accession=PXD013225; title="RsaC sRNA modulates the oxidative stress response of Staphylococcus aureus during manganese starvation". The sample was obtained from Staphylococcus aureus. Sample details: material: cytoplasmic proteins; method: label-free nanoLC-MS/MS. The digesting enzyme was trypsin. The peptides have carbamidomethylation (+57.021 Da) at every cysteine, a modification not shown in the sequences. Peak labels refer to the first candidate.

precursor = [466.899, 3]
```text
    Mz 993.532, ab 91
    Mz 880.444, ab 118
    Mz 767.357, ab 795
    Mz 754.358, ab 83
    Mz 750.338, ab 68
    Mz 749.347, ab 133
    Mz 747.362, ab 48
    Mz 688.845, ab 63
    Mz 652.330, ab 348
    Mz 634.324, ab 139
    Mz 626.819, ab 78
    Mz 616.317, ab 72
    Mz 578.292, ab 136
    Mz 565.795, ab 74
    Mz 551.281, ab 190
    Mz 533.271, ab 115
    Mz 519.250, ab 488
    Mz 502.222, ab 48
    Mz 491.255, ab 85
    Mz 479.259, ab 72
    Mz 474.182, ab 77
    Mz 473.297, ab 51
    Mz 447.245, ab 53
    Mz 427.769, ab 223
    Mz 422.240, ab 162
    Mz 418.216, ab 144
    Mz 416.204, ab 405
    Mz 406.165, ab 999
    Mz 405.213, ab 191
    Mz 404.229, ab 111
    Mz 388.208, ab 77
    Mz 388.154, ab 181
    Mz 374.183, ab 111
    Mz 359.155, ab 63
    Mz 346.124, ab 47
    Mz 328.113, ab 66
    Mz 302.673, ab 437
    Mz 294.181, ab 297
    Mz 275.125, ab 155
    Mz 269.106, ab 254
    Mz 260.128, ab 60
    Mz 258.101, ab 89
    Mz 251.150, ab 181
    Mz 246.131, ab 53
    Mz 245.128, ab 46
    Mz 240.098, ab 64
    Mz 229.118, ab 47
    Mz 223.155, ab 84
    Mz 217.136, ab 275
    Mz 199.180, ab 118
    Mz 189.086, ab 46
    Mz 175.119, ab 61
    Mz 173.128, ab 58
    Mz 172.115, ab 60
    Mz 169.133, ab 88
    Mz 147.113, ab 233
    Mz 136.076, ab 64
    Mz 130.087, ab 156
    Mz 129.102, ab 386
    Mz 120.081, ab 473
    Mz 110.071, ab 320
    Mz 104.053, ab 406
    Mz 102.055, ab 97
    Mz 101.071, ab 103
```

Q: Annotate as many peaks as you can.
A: 147.113 (y1), 294.181 (y2), 422.240 (y3), 551.281 (y4), 652.330 (y5), 767.357 (y6), 880.444 (y7), 993.532 (y8), 565.795 (y9(2+)), 634.324 (y10(2+)), 269.106 (b2), 406.165 (b3), 519.250 (b4), 260.128 (b4(2+)), 747.362 (b6), 374.183 (b6(2+)), 129.102 (y1-18), 130.087 (y1-17), 404.229 (y3-18), 405.213 (y3-17), 533.271 (y4-18), 749.347 (y6-18), 388.154 (b3-18), 491.255 (a4), 223.155 (int HL-28), 229.118 (int ID), 251.150 (int HL), 275.125 (int HH), 328.113 (int DTE-18), 346.124 (int DTE), 359.155 (int TEQ), 388.208 (int HHL), 474.182 (int DTEQ), 479.259 (int HLID), 101.071 (immonium Q), 102.055 (immonium E), 104.053 (immonium M), 110.071 (immonium H), 120.081 (immonium F)

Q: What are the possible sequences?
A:
- MHHLIDTEQFK (confident, 99%)

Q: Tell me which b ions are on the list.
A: b2, b3, b4 and b6.

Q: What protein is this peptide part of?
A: Putative 2-hydroxyacid dehydrogenase SAV2305 (SAV2305, Q99RW8), residues 213 to 223.